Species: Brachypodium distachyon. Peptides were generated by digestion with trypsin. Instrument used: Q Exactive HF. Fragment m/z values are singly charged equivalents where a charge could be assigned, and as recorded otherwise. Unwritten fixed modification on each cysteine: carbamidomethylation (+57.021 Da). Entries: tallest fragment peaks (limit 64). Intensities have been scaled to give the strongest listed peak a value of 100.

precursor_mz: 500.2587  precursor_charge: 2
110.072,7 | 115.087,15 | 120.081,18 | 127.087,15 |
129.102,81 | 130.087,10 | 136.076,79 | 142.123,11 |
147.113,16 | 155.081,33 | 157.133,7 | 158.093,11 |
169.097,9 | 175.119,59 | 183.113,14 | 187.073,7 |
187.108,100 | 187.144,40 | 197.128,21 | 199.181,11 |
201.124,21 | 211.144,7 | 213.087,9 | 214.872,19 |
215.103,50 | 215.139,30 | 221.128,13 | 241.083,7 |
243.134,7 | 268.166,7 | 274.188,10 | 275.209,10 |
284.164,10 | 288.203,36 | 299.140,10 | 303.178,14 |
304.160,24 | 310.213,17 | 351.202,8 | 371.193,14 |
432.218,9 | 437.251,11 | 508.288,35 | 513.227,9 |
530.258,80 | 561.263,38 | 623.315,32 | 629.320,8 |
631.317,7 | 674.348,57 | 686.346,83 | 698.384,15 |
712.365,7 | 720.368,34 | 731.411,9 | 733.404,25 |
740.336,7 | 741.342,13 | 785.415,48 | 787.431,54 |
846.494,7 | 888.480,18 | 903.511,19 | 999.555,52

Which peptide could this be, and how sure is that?
DVVGVPEER
Match confidence: 99%

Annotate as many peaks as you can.
y1-NH3 158.093
y1 175.119
a2 187.108
b2 215.103
y2 304.160
b4 371.193
y4-NH3 513.227
y4 530.258
y5 629.320
y6 686.346
y7 785.415

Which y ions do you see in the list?
y1, y2, y4, y5, y6 and y7.

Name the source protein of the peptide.
Probable alanine--tRNA ligase, chloroplastic (LOC100822003, I1GZC4), residues 207 to 215.

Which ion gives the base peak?
At m/z 187.108: a2, corresponding to the first 2 residues (DV), charge 1+, minus CO.

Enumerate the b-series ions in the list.
b2 and b4.